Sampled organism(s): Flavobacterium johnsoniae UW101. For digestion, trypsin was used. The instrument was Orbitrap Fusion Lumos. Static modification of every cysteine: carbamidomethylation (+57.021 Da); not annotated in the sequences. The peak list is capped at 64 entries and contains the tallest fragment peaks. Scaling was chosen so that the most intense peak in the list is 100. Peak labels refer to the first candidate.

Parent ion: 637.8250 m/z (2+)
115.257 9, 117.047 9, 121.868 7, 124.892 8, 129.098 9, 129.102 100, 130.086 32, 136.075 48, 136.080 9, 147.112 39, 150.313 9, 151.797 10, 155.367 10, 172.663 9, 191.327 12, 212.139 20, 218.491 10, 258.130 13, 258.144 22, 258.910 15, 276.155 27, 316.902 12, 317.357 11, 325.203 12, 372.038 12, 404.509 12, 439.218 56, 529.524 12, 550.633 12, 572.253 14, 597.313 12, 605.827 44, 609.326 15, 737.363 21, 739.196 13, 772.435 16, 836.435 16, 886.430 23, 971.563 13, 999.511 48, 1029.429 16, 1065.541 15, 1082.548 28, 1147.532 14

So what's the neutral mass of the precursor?
It is 1273.635 Da, since (m/z − 1.00728) × 2 gives that value.

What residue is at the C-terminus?
Lysine (K).

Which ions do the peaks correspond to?
147.112 -> y1 +K, 276.155 -> y2 +E, 439.218 -> y3 +Y, 609.326 -> y5 +AV, 886.430 -> y7 +YN, 737.363 -> b6, 836.435 -> b7 +V, 999.511 -> b8 +Y, 129.102 -> y1-H2O, 130.086 -> y1-NH3, 258.144 -> y2-H2O, 1082.548 -> y9-CH4SO, 212.139 -> b2-CH4SO, 258.130 -> b2-H2O, 772.435 -> b7-CH4SO, 605.827 -> precursor-CH4SO^2, 136.075 -> immonium Y

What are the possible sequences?
1. KM[+15.9949]LYNAVYEK	0.99

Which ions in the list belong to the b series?
b6, b7 and b8.